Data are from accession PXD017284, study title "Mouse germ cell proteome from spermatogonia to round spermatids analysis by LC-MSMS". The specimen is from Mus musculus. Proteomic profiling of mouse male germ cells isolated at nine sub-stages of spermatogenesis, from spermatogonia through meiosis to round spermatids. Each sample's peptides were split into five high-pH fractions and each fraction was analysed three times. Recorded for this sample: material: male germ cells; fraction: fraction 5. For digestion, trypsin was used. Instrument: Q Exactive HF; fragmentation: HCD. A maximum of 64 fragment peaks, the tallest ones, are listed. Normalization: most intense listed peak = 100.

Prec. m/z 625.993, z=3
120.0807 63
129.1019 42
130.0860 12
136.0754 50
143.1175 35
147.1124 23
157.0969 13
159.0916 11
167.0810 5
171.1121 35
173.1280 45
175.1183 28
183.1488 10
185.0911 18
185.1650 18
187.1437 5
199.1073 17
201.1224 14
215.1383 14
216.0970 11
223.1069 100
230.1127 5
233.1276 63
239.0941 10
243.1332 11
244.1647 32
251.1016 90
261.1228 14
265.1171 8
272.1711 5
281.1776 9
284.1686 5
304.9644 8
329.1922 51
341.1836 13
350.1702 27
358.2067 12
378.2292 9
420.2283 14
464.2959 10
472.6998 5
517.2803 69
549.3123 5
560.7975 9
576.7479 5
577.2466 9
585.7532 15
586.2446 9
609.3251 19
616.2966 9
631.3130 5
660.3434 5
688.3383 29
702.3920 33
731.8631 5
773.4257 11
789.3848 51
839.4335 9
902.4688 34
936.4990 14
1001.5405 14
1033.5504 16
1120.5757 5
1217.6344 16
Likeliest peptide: LSPYPTPSPPHPLYPGR
Match confidence: very high, 99%
Modified residues: none | Elemental formula: C89H130N22O23 | Share of listed intensity explained: 28% | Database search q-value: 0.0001 | Protein: Tight junction-associated protein 1 (Tjap1, Q9DCD5) | Neutral mass: 1874.957 Da | Order not fixed by the main ion series: L1-S2, P3-T6, P12-Y14, P15-G16
Fragment annotation: 136.08 is imm Y | 173.13 is a2 | 175.12 is y1 | 201.12 is b2 | 329.19 is y3 | 420.23 is y7(2+) | 517.28 is y9(2+) | 560.80 is y10(2+) | 609.33 is y11(2+) | 702.39 is y6 | 936.50 is y8 | 1033.55 is y9 | 1120.58 is y10 | 1217.63 is y11
Probable second peptide in the scan: SYVITGSWNPK, 2+, precursor 626.32. Ions: 147.11 is y1 | 244.16 is y2 | 251.10 is b2 | 350.17 is b3 | 358.21 is y3 | 631.31 is y5 | 688.34 is y6 | 789.38 is y7 | 902.47 is y8 | 1001.54 is y9